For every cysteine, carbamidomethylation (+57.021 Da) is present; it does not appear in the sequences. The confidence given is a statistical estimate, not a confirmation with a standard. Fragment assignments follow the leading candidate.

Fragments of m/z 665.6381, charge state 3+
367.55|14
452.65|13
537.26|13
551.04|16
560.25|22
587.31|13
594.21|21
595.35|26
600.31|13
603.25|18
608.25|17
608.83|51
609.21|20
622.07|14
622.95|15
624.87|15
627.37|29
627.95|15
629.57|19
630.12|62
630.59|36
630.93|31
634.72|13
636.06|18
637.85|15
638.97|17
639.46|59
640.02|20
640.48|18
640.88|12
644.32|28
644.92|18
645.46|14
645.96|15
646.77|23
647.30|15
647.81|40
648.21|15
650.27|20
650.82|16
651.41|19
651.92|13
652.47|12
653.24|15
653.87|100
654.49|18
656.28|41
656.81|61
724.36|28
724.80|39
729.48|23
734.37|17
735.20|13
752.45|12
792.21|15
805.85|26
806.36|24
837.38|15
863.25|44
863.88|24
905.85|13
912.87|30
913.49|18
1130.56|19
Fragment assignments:
537.26  y5
594.21  y6 +G
752.45  y8 +GT
653.24  b7
1130.56  b12
650.82  b14++ +LG
734.37  y8-H2O
Likeliest peptide: FGYGGNGESGFGLGTGGYAAR [highly likely]
Mods: none
Mass error: +0.3 ppm
Bonds covered: 6 of 20
Order taken from the database: F1-G7, E8-G12, G17-R21

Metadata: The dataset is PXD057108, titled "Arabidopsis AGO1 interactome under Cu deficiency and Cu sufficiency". The sample comes from Arabidopsis thaliana. Sample details: strain: Col-0; material: seedlings; time: 12 days growth; extract: Strep-Tactin affinity purification of TST-AGO1 complexes. Digestion was done with trypsin. The instrument in this experiment was Orbitrap Fusion; ions were fragmented by CID. MS2 resolution: low (0.5 m/z tolerance).